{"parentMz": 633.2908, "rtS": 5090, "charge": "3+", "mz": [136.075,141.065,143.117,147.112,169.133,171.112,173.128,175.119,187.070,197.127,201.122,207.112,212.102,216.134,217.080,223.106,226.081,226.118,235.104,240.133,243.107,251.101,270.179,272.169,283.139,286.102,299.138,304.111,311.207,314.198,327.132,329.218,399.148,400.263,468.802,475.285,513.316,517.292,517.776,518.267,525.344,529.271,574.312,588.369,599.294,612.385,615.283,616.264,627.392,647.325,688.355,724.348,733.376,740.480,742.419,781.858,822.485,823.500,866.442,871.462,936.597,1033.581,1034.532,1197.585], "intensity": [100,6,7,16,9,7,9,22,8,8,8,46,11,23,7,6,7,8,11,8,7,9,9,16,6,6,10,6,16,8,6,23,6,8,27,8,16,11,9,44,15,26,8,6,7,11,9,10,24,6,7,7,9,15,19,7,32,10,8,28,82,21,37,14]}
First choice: AYTDSYYYEDGGIKPR (0.99)
PTMs: none
Calculated monoisotopic mass: 1896.8530 Da
Protein match: Coiled-coil domain containing 50 (CCDC50, I0FPH2)
Location: 139-154
Labelled peaks:
- 136.075: imm Y
- 175.119: y1+
- 207.112: a2+
- 235.104: b2+
- 272.169: y2+
- 286.102: internal-TDS-H2O
- 304.111: internal-TDS
- 314.198: y6++
- 400.263: y3+
- 517.776: y9++
- 599.294: y10++
- 627.392: y6+
- 724.348: y12++
- 742.419: y7+
- 781.858: y13++
- 871.462: y8+
- 1034.532: y9+
- 1197.585: y10+

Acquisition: Species in the dataset: Macaca mulatta and Rattus norvegicus. Digestion enzyme: trypsin. Data were collected on Q Exactive.